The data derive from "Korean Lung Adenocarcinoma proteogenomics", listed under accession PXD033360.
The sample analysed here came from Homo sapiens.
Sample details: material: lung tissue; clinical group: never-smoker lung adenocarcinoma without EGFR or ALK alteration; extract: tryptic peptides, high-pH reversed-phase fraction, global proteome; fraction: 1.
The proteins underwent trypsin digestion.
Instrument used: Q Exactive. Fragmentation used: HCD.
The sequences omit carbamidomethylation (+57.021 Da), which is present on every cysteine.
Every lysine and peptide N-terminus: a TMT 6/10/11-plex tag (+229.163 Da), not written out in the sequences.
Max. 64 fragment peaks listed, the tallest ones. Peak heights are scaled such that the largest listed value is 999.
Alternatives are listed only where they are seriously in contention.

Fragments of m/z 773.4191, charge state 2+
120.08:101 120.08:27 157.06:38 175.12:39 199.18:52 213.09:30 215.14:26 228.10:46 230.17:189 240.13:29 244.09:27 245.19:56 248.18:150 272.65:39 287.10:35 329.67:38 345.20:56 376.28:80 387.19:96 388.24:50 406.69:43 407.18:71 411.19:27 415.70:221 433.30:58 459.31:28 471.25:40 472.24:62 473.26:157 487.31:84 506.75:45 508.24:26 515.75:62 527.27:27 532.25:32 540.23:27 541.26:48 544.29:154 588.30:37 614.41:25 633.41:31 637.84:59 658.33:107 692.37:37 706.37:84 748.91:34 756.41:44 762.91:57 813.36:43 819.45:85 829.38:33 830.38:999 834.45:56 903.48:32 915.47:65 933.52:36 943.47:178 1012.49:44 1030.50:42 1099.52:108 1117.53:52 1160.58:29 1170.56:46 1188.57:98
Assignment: DQANDGLSSALLI
Confidence: 99%
Error: -0.8 ppm | Matched intensity: 51% | Backbone bonds with an ion: 10 of 12 | From protein: Extended synaptotagmin-2 (ESYT2, A0FGR8) | Protein's organism: Homo sapiens | Peptide ends: one end was not made by the enzyme
Ion assignments:
230.17  cleaved tag
245.19  y2
287.10  int. NDG
345.20  b1
473.26  b2
527.27  b3-NH3
544.29  b3
658.33  b4
813.36  b6-NH3
830.38  b6
915.47  a7
943.47  b7
1012.49  b8-H2O
1030.50  b8
1099.52  b9-H2O
1117.53  b9
1160.58  a10
1170.56  b10-H2O
1188.57  b10